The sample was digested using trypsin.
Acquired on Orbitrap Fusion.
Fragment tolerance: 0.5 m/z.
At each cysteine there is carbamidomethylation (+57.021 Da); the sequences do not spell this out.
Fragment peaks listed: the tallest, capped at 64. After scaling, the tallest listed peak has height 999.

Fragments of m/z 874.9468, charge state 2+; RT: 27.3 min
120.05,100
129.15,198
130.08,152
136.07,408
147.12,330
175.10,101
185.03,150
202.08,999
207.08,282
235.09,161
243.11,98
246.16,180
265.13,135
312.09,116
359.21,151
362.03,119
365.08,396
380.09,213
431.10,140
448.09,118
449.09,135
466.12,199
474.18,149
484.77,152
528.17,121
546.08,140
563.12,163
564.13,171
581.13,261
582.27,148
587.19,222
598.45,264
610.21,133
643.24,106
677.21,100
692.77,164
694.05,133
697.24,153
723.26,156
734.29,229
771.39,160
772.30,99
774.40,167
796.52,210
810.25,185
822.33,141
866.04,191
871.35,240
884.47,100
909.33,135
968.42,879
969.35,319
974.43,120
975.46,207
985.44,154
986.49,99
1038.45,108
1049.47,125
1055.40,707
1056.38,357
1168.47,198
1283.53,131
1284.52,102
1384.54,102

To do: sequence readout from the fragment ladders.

The precursor appears at m/z 874.9468 with charge 2+; its neutral mass is 1747.879 Da.

Start at 19.018 (water plus a proton) and follow the y series from the C-terminus:
y1 147.12: +128.10 = K/Q
y2 246.16: +99.04 = V
y3 359.21: +113.05 = L/I
y4 474.18: +114.97 = D
y5 587.19: +113.01 = L/I
y6 734.29: +147.10 = F
y7 871.35: +137.06 = H
y8 968.42: +97.07 = P
y9 1055.40: +86.98 = S
y10 1168.47: +113.07 = L/I
y11 1283.53: +115.06 = D
y12 1384.54: +101.01 = T
Last y -> MH+ (whole peptide): 364.35 = an unassigned stretch

Beginning at a proton (1.007), read the b ions from the N-terminus:
b2 202.08: +201.07 = a gap (could be N + S, in either order)
b3 365.08: +163.00 = Y
b4 466.12: +101.04 = T
b5 581.13: +115.01 = D
b6 694.05: +112.92 = L/I

The steps fix <gap 201.07>YTDLSPHFLDLV(K/Q), where a mass stands for residues that they leave open. L stands for leucine or isoleucine, which have the same mass.

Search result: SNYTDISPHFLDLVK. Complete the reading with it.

SN accounts for the 201.07 gap (calc. 201.075).
Its calculated mass is 1747.878 Da, and the precursor gives 1747.879.

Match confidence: confident, 99%
Annotated peaks: 202.08 b2, 968.42 y8, 1055.40 y9, 136.07 immonium Y, 365.08 b3, 1056.38 y9 isotope, 147.12 y1, 969.35 y8 isotope, 581.13 b5, 871.35 y7, 734.29 y6, 587.19 y5, 466.12 b4, 129.15 y1-H2O, 1168.47 y10, 866.04 parent-H2O(2+), 246.16 y2, 564.13 b5-NH3, 774.40 y13(2+), 692.77 y12(2+), 563.12 b5-H2O, 484.77 y8(2+), 359.21 y3, 185.03 b2-NH3, 474.18 y4, 449.09 b4-NH3, 694.05 b6, 1283.53 y11, 528.17 y9(2+), 448.09 b4-H2O, 1038.45 y9-NH3, 1284.52 y11 isotope, 1384.54 y12, 120.05 immonium F, 677.21 b6-NH3